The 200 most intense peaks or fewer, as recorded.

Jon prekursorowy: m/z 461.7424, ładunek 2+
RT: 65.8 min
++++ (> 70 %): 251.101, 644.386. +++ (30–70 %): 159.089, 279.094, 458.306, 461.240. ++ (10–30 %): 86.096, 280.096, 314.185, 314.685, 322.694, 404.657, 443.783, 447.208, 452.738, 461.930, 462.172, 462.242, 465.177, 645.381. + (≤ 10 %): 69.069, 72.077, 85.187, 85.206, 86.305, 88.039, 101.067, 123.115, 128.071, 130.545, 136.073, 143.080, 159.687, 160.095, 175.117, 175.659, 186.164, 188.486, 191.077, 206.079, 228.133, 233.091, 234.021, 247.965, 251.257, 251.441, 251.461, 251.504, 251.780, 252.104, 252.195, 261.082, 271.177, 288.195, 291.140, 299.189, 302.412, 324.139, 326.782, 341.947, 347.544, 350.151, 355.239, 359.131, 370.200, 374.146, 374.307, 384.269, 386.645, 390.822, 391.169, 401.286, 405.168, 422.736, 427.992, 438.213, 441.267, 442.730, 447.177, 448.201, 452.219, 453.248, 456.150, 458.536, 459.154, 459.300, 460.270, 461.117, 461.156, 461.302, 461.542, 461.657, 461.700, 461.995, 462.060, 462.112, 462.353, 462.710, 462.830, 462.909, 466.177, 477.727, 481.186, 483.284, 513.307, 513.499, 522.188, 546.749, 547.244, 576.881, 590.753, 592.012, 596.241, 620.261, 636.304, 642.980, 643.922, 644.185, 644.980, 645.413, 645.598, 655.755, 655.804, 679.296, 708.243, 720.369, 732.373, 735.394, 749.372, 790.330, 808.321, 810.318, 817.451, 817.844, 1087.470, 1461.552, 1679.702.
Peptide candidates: {"DYWGLLR": "likely"}
Observed mass: 921.470 Da
Annotation: 86.10 is L/I immonium | 88.04 is a1+ | 136.07 is Y immonium | 159.09 is W immonium | 175.12 is y1+ | 251.10 is a2+ | 261.08 is b2-H2O+ | 271.18 is y2-NH3+ | 279.09 is b2+ | 280.10 is b2+ 13C | 314.19 is y5-NH3++ | 314.69 is y5-NH3++ 13C | 322.69 is y5++ | 401.29 is y3+ | 452.74 is p-H2O++ | 458.31 is y4+ | 465.18 is b3+ | 466.18 is b3+ 13C | 522.19 is b4+ | 644.39 is y5+

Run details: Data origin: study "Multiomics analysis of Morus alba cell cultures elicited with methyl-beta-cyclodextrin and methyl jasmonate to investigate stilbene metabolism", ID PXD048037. Sampled organism(s): Morus alba. Sample details: material: suspension culture cells; extract: total protein, phenol extraction, tryptic digest. Cleavage enzyme: trypsin. How were the spectra acquired? On 6550 iFunnel Q-TOF LC/MS, using CID.